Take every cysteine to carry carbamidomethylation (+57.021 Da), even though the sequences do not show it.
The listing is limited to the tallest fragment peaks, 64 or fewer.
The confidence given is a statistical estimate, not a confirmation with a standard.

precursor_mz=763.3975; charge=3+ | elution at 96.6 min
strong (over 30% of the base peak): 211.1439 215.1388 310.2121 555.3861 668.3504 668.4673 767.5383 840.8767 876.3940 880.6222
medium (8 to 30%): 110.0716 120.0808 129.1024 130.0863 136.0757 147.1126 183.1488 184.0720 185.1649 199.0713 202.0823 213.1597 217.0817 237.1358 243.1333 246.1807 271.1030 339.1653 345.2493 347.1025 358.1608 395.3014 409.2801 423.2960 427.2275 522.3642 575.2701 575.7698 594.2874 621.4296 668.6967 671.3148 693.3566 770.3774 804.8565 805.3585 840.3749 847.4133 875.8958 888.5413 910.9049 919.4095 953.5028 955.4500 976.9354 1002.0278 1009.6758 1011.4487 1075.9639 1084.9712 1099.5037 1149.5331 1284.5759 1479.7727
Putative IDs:
1. GDLPPGSGKPEMYASDLVTLLK | 0.60
2. something unlisted | 0.40
Observed mass: 2287.171 Da
Labelled peaks: 555.3861: y5-H2O | 668.4673: y6-H2O | 668.3504: y19^3 | 953.5028: y18^2 | 147.1126: y1 | 129.1024: y1-H2O | 202.0823: int GSG | 1002.0278: y19^2 | 575.7698: b12-NH3^2 M+1 | 575.2701: b12-NH3^2 | 339.1653: int PPGS | 130.0863: y1-NH3 | 427.2275: int PGSGK | 888.5413: y8 | 1479.7727: y13 | 184.0720: int GSG-H2O | 1149.5331: b12-NH3 | 136.0757: imm. Y
Likely interfering peptide: ELNADDVVFSFDR (2+), giving 243.1333: b2 | 671.3148: y5 | 770.3774: y6 | 1099.5037: y9 | 1284.5759: y11

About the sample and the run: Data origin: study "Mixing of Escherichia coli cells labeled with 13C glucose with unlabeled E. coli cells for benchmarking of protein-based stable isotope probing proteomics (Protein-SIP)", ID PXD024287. The biological source of the sample is Escherichia coli. Experimental condition: strain: K-12; material: cell pellet; medium: M9 minimal medium with glucose. Proteolytic enzyme: trypsin. Mass spectrometer Q Exactive Plus, fragmentation HCD.